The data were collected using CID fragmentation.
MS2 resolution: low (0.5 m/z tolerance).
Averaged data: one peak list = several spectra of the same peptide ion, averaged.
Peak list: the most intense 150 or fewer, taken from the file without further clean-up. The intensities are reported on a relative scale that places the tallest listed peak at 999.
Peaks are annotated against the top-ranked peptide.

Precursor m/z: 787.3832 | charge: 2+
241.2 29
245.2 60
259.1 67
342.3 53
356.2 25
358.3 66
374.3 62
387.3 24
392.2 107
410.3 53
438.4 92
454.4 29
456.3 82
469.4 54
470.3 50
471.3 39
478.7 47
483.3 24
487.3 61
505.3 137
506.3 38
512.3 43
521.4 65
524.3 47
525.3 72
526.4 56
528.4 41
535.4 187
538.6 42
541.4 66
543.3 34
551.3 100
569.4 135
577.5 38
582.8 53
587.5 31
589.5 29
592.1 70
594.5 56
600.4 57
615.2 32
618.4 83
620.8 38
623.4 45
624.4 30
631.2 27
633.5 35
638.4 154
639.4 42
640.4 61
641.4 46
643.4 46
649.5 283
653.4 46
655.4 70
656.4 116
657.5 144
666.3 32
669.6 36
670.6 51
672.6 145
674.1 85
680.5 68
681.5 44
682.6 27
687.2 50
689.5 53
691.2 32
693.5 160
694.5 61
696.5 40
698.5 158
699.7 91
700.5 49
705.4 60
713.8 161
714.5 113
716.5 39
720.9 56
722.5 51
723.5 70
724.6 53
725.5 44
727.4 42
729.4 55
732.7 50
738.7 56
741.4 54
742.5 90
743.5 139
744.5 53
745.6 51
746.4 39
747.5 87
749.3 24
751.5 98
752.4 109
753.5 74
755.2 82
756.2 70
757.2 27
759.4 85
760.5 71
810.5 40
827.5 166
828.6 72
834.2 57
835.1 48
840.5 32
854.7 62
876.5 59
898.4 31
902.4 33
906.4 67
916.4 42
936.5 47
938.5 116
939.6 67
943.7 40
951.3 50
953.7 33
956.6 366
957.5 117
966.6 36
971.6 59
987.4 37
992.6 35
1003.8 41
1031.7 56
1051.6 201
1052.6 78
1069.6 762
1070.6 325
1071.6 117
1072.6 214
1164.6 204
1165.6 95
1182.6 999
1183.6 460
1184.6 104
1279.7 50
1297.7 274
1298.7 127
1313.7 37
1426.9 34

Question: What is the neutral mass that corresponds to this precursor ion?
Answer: Neutral mass = 2 × (m/z − 1.00728) = 1572.752 Da.

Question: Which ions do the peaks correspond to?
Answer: 392.2 y3 +DEE; 505.3 y4 +I; 618.4 y5 +I; 747.5 y6 +E; 876.5 y7 +E; 456.3 b4; 569.4 b5 +L; 698.5 b6 +E; 827.5 b7 +E; 956.6 b8 +E; 1069.6 b9 +I; 535.4 b9²⁺; 1182.6 b10 +I; 1297.7 b11 +D; 649.5 b11²⁺; 487.3 y4-H2O; 729.4 y6-H2O; 438.4 b4-H2O; 551.3 b5-H2O; 680.5 b6-H2O; 810.5 b7-NH3; 938.5 b8-H2O; 1051.6 b9-H2O; 1164.6 b10-H2O; 1279.7 b11-H2O; 541.4 a5; 506.3 y4 13C; 828.6 b7 13C; 957.5 b8 13C; 1070.6 b9 13C; 1165.6 b10-H2O 13C; 1183.6 b10 13C; 1298.7 b11 13C

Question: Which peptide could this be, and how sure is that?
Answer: EGIRLEEEIIDEE
Confidence in the match: 0.99

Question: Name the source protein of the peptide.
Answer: Saccharopine dehydrogenase [NADP(+), L-glutamate-forming] (lys9, O59711), residues 438 to 450.

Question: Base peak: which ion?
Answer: You are looking at b10 at m/z 1182.6, which corresponds to the first 10 residues (EGIRLEEEII), charge 1+.